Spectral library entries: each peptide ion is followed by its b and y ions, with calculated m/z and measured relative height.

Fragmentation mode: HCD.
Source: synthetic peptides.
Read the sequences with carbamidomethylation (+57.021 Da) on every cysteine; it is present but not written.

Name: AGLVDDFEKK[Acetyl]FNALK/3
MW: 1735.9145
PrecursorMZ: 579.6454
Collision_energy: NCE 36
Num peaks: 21
129.066 27 b2
147.113 81 y1
242.150 61 b3
260.197 48 y2
331.234 10 y3
445.277 26 y4
445.777 20 y7++
510.298 8 y8++
583.832 53 y9++
592.345 48 y5
641.346 49 y10++
698.859 100 y11++
739.370 6 b13++
748.393 88 y12++
762.451 75 y6
804.935 10 y13++
833.446 21 y14++
890.546 74 y7
1019.588 40 y8
1166.657 20 y9
1396.711 19 y11

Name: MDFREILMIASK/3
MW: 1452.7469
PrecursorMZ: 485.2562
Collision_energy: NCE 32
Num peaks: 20
147.113 37 y1
209.637 2 y4++
234.145 78 y2
247.075 15 b2
275.157 3 y5++
305.182 81 y3
340.147 10 b5++
396.689 4 b6++
418.266 50 y4
453.231 4 b7++
530.813 5 y9++
549.307 54 y5
550.244 2 b4
604.347 76 y10++
661.860 100 y11++
679.287 36 b5
792.371 44 b6
904.517 4 y8
905.455 57 b7
1036.495 10 b8

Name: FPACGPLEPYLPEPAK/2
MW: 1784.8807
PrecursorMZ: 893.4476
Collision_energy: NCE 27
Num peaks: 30
147.113 10 y1
218.150 3 y2
245.128 25 b2
315.203 90 y3
316.166 23 b3
444.245 3 y4
476.196 26 b4
533.218 17 b5
541.298 92 y5
627.342 7 y11++
654.382 13 y6
655.853 3 y12++
735.869 14 y13++
743.354 10 b7
771.387 7 y14++
817.445 1 y7
819.913 90 y15++
872.397 59 b8
914.498 100 y8
1043.541 17 y9
1132.513 13 b10
1156.625 5 y10
1245.597 49 b11
1253.678 41 y11
1310.699 60 y12
1470.730 27 y13
1471.693 33 b13
1541.767 30 y14
1638.820 1 y15
1639.782 3 b15

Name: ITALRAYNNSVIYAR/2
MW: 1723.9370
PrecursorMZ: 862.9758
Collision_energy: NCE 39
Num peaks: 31
175.119 100 y1
215.139 27 b2
246.156 20 y2
286.176 17 b3
395.235 6 b7++
399.260 4 b4
409.219 23 y3
452.256 3 b8++
509.277 5 b9++
522.303 13 y4
552.793 8 b10++
555.361 16 b5
621.372 6 y5
626.398 3 b6
663.849 2 y11++
708.404 10 y6
720.391 1 y12++
755.910 2 y13++
789.462 3 b7
806.434 2 y14++
822.447 9 y7
903.505 8 b8
936.490 14 y8
1017.548 6 b9
1099.553 19 y9
1104.580 15 b10
1170.590 31 y10
1203.648 14 b11
1316.732 5 b12
1479.795 2 b13
1550.833 2 b14

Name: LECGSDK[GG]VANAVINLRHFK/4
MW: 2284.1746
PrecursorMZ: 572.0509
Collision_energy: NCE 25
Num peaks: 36
147.113 5 y1
243.134 38 b2
294.181 3 y2
403.165 7 b3
404.572 1 y10+++
407.738 1 y6++
428.251 5 y11+++
452.695 4 b7++
461.274 1 y12+++
464.280 4 y7++
502.229 8 b8++
513.814 10 y8++
537.748 4 b9++
541.986 7 y13+++
547.218 2 b5
549.333 13 y9++
580.329 4 y14+++
587.341 2 y4
606.354 49 y10++
609.339 5 y15+++
628.346 15 y16+++
630.288 1 b11++
641.873 92 y11++
662.245 6 b6
681.690 100 y17+++
691.407 27 y12++
713.697 3 b18+++
724.704 17 y18+++
812.476 2 y13++
814.468 4 y6
869.989 2 y14++
904.383 6 b7
913.505 3 y15++
927.552 3 y7
942.016 3 y16++
1003.451 2 b8

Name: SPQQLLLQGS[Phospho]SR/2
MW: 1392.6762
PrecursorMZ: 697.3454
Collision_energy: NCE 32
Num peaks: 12
175.119 28 y1
185.092 42 b2
313.151 38 b3
441.209 100 b4
486.171 35 y4
554.293 60 b5
667.377 38 b6
727.313 59 y6
840.398 61 y7
908.520 12 b8
953.482 42 y8
965.541 29 b9

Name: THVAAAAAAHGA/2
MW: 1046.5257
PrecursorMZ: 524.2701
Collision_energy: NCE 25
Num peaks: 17
239.114 100 b2
284.135 18 y3
338.182 66 b3
355.172 9 y4
409.219 16 b4
426.210 8 y5
451.236 37 b10++
473.746 19 y11++
479.746 16 b11++
480.257 18 b5
497.247 9 y6
568.284 16 y7
639.321 22 y8
693.368 10 b8
710.358 78 y9
764.405 16 b9
809.426 87 y10

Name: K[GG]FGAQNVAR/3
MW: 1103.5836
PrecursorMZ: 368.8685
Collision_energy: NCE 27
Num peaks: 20
173.116 2 y3++
175.119 30 y1
224.121 2 b3++
230.137 1 y4++
246.156 100 y2
259.640 4 b4++
294.167 1 y5++
323.669 2 b5++
345.224 43 y3
380.690 2 b6++
390.214 22 b2
447.235 55 b3
459.267 93 y4
518.272 40 b4
587.326 15 y5
646.331 23 b5
658.363 3 y6
715.385 4 y7
760.374 18 b6
862.453 2 y8

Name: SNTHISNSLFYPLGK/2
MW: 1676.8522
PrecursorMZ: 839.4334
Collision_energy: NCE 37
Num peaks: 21
147.113 9 y1
202.082 11 b2
204.134 64 y2
303.130 4 b3
317.218 19 y3
414.271 100 y4
421.194 1 b8++
440.189 50 b4
553.273 28 b5
577.334 19 y5
640.305 10 b6
724.403 6 y6
754.348 6 b7
837.487 2 y7
841.380 15 b8
954.464 12 b9
1101.532 17 b10
1125.594 8 y10
1238.678 4 y11
1264.596 6 b11
1375.737 1 y12